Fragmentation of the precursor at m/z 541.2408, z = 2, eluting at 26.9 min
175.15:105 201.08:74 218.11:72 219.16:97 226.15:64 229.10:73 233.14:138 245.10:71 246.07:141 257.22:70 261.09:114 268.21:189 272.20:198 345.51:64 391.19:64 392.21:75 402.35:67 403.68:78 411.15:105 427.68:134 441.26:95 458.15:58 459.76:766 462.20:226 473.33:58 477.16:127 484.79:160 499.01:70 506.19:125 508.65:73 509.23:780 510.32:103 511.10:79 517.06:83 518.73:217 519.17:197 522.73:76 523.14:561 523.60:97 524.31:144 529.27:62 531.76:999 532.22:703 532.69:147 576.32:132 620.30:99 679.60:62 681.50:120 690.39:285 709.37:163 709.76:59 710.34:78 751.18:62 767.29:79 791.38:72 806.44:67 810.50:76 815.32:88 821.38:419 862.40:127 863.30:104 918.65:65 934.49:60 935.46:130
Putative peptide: YPMNNPM(ox)AK, probability 0.99
Molecular formula: C46H72N12O14S2
Calculated mass: 1080.4732 Da
Precursor mass error: -5.7 ppm
Explained intensity: 36%
Bond coverage: 7 of 8
Protein match: glutathione transferase (AB1Y20_009985, A0AB34K642)
Protein's organism: Prymnesium parvum
Measured neutral mass: 1080.467 Da
Peak assignments: 201.08 is y2-17; 218.11 is y2; 233.14 is a2; 261.09 is b2; 392.21 is b3; 411.15 is y7^2+; 459.76 is y8^2+; 462.20 is y4; 506.19 is b4; 531.76 is precursor-18^2+; 576.32 is y5; 620.30 is b5; 690.39 is y6; 821.38 is y7; 935.46 is b8

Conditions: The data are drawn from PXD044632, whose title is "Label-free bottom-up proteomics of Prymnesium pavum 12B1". The material is from Prymnesium parvum. The sample: strain: 12B1; material: lyophilized cell pellet; extract: tryptic peptides (urea/SDS lysate). The digesting enzyme was trypsin. Acquisition details: instrument Orbitrap Fusion, fragmentation CID. Fragment tolerance: 0.5 m/z.